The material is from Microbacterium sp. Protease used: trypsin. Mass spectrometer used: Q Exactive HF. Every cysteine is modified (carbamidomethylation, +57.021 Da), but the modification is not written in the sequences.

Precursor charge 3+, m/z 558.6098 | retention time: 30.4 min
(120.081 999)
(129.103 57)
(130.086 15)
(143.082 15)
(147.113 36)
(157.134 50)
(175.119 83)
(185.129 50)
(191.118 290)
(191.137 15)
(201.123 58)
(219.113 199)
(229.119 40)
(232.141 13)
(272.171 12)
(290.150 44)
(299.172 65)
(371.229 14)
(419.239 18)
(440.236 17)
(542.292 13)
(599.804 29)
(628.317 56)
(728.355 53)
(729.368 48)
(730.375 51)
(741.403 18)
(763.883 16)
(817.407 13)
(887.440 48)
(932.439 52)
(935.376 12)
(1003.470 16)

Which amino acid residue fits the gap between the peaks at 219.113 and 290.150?
The match is alanine (A): gap 71.037, residue mass 71.037.

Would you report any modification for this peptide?
Modifications to report: none.

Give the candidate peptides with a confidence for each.
FAAADDRWLSTAHGR
Confidence: high

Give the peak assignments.
F immonium (120.081); internal AA (143.082); y1 (175.119); a2 (191.118); internal LS (201.123); b2 (219.113); y2 (232.141); b3 (290.150); y4 (440.236); y9(2+) (542.292); y10(2+) (599.804); y6 (628.317); y13(2+) (728.355); y7 (741.403); y14(2+) (763.883)

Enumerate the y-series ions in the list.
y1, y2, y4, y6, y7, y9, y10, y13 and y14.

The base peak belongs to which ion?
The signal at m/z 120.081 corresponds to F immonium, namely the immonium ion of phenylalanine.